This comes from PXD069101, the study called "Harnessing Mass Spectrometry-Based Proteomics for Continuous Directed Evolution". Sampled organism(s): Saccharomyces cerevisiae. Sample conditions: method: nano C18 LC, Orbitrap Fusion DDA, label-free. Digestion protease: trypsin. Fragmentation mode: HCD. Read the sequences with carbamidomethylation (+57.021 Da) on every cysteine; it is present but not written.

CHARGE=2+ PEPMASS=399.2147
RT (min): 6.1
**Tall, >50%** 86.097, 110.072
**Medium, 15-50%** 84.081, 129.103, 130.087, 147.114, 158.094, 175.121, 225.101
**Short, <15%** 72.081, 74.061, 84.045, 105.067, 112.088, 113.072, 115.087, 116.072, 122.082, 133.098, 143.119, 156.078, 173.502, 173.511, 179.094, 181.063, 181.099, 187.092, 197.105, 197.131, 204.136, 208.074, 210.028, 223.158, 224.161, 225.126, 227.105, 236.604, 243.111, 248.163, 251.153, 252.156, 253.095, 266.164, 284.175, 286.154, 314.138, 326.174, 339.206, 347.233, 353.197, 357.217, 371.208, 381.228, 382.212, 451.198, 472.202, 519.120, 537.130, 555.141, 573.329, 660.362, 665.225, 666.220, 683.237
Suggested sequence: HSPEVTK (confident)
PTMs: none | Theoretical neutral mass: 796.4079 Da | Precursor mass error: +8.7 ppm | Matched intensity: 37% | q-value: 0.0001 | From protein: Protein AIM2 (AIM2, P39721) | Order not shown by the fragments: P3-E4
Interpreted peaks:
m/z 72.081: imm. V
m/z 74.061: imm. T
m/z 84.045: imm. E-H2O
m/z 84.081: imm. K-NH3
m/z 110.072: imm. H
m/z 129.103: y1-H2O
m/z 130.087: y1-NH3
m/z 147.114: y1
m/z 197.105: a2
m/z 225.101: b2
m/z 248.163: y2
m/z 314.138: internal SPE
m/z 326.174: internal PEV
m/z 347.233: y3
m/z 451.198: b4
m/z 573.329: y5
m/z 660.362: y6